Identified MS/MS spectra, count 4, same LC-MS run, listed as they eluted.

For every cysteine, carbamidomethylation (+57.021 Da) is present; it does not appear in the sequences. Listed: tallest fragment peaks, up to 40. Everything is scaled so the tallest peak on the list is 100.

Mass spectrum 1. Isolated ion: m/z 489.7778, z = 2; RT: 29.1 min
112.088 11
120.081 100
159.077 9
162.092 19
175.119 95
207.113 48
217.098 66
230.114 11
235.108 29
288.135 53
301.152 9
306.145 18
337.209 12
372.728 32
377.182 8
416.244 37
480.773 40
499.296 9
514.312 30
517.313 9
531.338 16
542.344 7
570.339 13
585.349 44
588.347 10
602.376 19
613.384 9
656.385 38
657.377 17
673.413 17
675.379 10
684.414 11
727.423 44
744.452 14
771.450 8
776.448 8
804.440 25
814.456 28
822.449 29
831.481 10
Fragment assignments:
- 112.088: imm R-NH3
- 120.081: imm F
- 159.077: internal SA
- 175.119: y1
- 207.113: a2
- 217.098: b2-H2O
- 230.114: internal SAA
- 235.108: b2
- 288.135: b3-H2O
- 301.152: internal SAAA
- 306.145: b3
- 337.209: y6^2+
- 372.728: y7^2+
- 377.182: b4
- 416.244: y8^2+
- 480.773: prec-H2O^2+
- 514.312: y4-NH3
- 531.338: y4
- 585.349: y5-NH3
- 602.376: y5
- 656.385: y6-NH3
- 673.413: y6
- 727.423: y7-NH3
- 744.452: y7
- 776.448: a8
- 804.440: b8
- 814.456: y8-NH3
- 831.481: y8
Possible sequences:
- FSAAASLRR - 99%

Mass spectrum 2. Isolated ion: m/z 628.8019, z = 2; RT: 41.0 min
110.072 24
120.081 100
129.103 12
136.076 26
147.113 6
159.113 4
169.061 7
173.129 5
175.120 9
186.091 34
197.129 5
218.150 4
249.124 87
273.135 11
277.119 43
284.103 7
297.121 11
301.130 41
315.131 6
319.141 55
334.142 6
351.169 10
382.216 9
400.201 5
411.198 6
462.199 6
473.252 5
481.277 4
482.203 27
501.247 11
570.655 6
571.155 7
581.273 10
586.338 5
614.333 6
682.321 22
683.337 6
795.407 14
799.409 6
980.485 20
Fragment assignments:
- 110.072: imm H
- 120.081: imm F
- 136.076: imm Y
- 249.124: a2
- 277.119: b2
- 297.121: internal EGQ-H2O
- 301.130: y2-H2O
- 315.131: internal EGQ
- 319.141: y2
- 334.142: b3
- 400.201: internal VYH
- 462.199: b4
- 482.203: y3
- 501.247: internal TVYH
- 581.273: y4
- 682.321: y5
- 795.407: y6
- 980.485: y8
Possible sequences:
- FEGQITVYHY - 99%

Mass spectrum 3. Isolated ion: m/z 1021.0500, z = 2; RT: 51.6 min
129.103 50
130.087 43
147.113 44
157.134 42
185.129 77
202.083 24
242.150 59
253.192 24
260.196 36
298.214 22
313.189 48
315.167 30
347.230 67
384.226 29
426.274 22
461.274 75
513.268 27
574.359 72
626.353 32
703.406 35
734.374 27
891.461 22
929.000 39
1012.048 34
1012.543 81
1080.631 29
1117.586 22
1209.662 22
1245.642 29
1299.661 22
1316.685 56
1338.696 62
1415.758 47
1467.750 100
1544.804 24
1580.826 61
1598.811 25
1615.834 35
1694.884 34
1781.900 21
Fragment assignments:
- 129.103: y1-H2O
- 130.087: y1-NH3
- 147.113: y1
- 157.134: a2
- 185.129: b2
- 202.083: internal NS
- 242.150: internal LQ
- 260.196: y2
- 298.214: b3
- 313.189: internal ALQ
- 315.167: internal LNS
- 347.230: y3
- 384.226: internal ALQA
- 426.274: b4
- 461.274: y4
- 574.359: y5
- 626.353: b6
- 703.406: y6
- 734.374: b13^2+
- 891.461: b16^2+
- 929.000: y16^2+
- 1012.048: prec-H2O^2+
- 1012.543: prec-NH3^2+
- 1080.631: b10
- 1117.586: y9
- 1209.662: b11
- 1245.642: y10
- 1299.661: y11-NH3
- 1316.685: y11
- 1338.696: b12
- 1415.758: y12
- 1467.750: b13
- 1544.804: y13
- 1580.826: b14
- 1598.811: y14-NH3
- 1615.834: y14
- 1694.884: b15
- 1781.900: b16
Possible sequences:
- LALQAEVAQREEELNSLK - 99%

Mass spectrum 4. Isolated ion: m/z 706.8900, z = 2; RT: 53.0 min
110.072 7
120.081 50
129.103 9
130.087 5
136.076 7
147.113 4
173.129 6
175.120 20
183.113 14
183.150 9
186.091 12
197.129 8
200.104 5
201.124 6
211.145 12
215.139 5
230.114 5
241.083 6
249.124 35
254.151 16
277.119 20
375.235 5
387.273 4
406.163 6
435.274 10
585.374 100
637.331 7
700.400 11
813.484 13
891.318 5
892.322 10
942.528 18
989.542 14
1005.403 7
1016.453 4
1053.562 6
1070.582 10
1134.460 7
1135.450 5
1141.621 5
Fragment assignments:
- 173.129: a2
- 175.120: y1
- 183.113: b2-H2O
- 183.150: internal PL-CO
- 197.129: internal LT-H2O
- 200.104: internal AQ
- 201.124: b2
- 211.145: internal PL
- 215.139: internal LT
- 230.114: internal SAA
- 254.151: b3-H2O
- 375.235: y3
- 585.374: y5
- 700.400: y6
- 813.484: y7
- 942.528: y8
- 1053.562: y9-NH3
- 1070.582: y9
- 1141.621: y10
Possible sequences:
- LSAAQELDPLTVR - 99%

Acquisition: Organism of origin: Homo sapiens. MS/MS fragmentation: HCD.